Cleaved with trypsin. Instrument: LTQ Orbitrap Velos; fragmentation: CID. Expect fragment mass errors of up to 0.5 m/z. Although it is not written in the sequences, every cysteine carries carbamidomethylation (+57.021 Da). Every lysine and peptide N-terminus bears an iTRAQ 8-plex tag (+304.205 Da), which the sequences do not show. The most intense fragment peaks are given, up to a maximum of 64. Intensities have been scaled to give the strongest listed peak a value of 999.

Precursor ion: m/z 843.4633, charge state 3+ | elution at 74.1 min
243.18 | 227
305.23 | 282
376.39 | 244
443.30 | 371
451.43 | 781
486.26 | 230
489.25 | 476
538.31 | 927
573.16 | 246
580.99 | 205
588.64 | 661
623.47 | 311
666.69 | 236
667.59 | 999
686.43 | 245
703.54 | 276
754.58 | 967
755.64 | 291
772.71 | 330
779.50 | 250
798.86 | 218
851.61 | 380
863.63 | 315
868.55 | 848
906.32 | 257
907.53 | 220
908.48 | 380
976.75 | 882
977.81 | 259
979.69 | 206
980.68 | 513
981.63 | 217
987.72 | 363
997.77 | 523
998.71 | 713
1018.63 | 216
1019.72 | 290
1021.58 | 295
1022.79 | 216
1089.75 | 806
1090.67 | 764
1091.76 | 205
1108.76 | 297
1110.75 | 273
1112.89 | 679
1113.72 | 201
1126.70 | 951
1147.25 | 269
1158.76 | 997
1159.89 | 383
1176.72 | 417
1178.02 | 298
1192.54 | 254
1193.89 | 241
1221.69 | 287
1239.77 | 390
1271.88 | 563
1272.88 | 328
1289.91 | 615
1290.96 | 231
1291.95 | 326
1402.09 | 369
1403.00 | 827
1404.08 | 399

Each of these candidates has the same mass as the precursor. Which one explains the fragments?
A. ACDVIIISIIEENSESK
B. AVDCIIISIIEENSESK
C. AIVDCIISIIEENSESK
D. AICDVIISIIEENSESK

Answer: C
Matches (b and y ions) = 15 for A, 15 for B, 18 for C and 16 for D.

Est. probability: 99%
Annotated peaks: y1 451.43 | y2 538.31 | y3 667.59 | y4 754.58 | y5 868.55 | y6 997.77 | y7 1126.70 | y8 1239.77 | b1 376.39 | b3 588.64 | b4 703.54 | b5 863.63 | b6 976.75 | b7 1089.75 | b8 1176.72 | b9 1289.91 | b10 1403.00 | y6-H2O 979.69 | y7-H2O 1108.76 | y4 isotope 755.64 | b6 isotope 977.81 | b9 isotope 1290.96 | b10 isotope 1404.08